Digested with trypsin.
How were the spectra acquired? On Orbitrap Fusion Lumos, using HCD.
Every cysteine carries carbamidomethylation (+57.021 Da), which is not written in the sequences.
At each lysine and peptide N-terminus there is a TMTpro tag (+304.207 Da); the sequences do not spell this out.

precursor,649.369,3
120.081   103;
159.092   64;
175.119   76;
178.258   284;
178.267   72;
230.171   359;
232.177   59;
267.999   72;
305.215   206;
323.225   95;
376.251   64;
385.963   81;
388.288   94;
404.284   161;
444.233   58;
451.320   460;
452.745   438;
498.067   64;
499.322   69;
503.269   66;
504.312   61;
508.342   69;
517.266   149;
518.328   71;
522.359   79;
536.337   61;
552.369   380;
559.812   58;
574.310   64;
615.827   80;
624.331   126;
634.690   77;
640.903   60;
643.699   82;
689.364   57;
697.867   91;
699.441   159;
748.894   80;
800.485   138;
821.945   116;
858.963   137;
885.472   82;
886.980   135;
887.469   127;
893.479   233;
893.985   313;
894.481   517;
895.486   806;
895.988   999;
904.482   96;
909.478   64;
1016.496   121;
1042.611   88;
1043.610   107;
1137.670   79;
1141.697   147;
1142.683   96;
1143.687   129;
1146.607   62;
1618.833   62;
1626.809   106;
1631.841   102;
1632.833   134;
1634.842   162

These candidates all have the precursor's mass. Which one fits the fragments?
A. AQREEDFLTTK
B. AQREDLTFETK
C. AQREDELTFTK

AQREDELTFTK, choice C.

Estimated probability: 99%
Fragment annotation: y1 at 451.320, y2 at 552.369, y3 at 699.441, y4 at 800.485, y6 at 1042.611, b1 at 376.251, b2 at 504.312, b5 at 904.482, b5^2 at 452.745, b6^2 at 517.266, b7 at 1146.607, b8^2 at 624.331, b9^2 at 697.867, b5-17^2 at 444.233, b6-17 at 1016.496, F immonium at 120.081, tag ion at 305.215, y6 M+1 at 1043.610